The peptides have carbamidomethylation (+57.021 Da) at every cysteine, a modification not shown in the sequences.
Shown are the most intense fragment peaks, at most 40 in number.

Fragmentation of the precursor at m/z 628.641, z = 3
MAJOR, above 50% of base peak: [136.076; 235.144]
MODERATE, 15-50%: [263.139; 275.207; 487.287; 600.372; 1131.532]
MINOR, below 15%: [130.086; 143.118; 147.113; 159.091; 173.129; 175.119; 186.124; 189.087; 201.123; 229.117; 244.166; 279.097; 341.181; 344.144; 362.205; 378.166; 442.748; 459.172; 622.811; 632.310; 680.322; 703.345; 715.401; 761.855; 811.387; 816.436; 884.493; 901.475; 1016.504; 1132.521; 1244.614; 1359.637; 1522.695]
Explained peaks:
Y immonium: 136.076
a(2): 235.144
b(2): 263.139
y(4): 487.287
y(9): 1131.532
y(2): 275.207
y(5): 600.372
y(11): 1359.637
internal VYD: 378.166
y(7): 901.475
y(12)++: 761.855
internal DL-CO: 201.123
y(6): 715.401
y(8): 1016.504
internal YD: 279.097
W immonium: 159.091
internal PDK: 341.181
y(10): 1244.614
y(1): 147.113
y(13)++: 811.387
internal DL: 229.117
y(12): 1522.695
y(10)++: 622.811
y(11)++: 680.322
b(3): 362.205
internal DLD: 344.144
internal DLDD: 459.172
y(1)-NH3: 130.086
Likeliest peptide: VYVYDLDDWDLPDKK (0.99)
Formula: C88H126N18O28
Residues whose order the peaks leave open: V1-Y2, P12-D13

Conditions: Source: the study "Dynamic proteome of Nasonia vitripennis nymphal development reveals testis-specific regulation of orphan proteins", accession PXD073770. The sample material stems from Nasonia vitripennis. The protein sample was treated with trypsin for digestion. What were the spectra measured on? Q Exactive HF.